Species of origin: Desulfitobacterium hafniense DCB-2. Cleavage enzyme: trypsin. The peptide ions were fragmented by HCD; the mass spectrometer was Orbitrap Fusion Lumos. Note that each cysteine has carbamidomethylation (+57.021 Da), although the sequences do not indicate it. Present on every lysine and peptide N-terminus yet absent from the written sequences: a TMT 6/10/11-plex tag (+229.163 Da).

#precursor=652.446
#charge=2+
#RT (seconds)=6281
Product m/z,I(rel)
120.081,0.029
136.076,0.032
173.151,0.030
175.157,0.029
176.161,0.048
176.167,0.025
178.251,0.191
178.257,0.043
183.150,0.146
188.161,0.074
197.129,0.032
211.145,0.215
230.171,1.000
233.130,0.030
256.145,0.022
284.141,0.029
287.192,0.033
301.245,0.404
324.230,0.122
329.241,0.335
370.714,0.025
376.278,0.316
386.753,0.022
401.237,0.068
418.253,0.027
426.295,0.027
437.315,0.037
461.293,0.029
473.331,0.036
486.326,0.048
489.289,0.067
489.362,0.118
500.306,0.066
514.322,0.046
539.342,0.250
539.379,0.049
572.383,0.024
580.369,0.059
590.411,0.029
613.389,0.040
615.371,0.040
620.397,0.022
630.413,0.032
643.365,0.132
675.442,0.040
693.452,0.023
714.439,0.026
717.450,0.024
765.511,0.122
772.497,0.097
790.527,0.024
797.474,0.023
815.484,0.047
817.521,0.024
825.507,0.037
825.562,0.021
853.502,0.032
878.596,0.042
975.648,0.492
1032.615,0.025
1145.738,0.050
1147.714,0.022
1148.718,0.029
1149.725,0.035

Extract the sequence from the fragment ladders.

The neutral mass is 1302.877 Da for the 2+ precursor at m/z 652.446.

y series | from C-terminus | start H2O + H+ (19.018):
y1 376.278: +357.260 = K(+229.16)
y2 539.342: +163.064 = Y
y4 765.511: +226.169 = a mass that would fit L/I + L/I
y5 878.596: +113.085 = L/I
y6 975.648: +97.052 = P
Subtracting the last y ion from MH+: 328.24 = V with the terminal +229.16

In the b series, reading runs from the N-terminus and begins at a proton (1.007):
b1 329.241: +328.234 = V with the terminal +229.16
b2 426.295: +97.054 = P
b3 539.379: +113.084 = L/I

These singly charged ions give only part of the sequence: VPL[226.169]YK. Any L could be I.

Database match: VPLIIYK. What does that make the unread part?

- II: calculated 226.168, observed 226.169
Its calculated mass is 1302.868 Da, and the precursor gives 1302.877.

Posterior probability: 0.90
Peak assignments:
376.278,y1 +K
539.342,y2 +Y
765.511,y4 +II
878.596,y5 +L
975.648,y6 +P
329.241,b1 +V
426.295,b2 +P
539.379,b3 +L
301.245,a1
324.230,int(PLI)
437.315,int(PLII)
136.076,immonium Y
230.171,whole tag
Likely also present: TSAPGPIAPYPWIK (3+, m/z 652.72): b2 418.253, b3 489.289, y2 489.362, b5 643.365, y3 675.442, y4 772.497, b7 853.502, y6 1032.615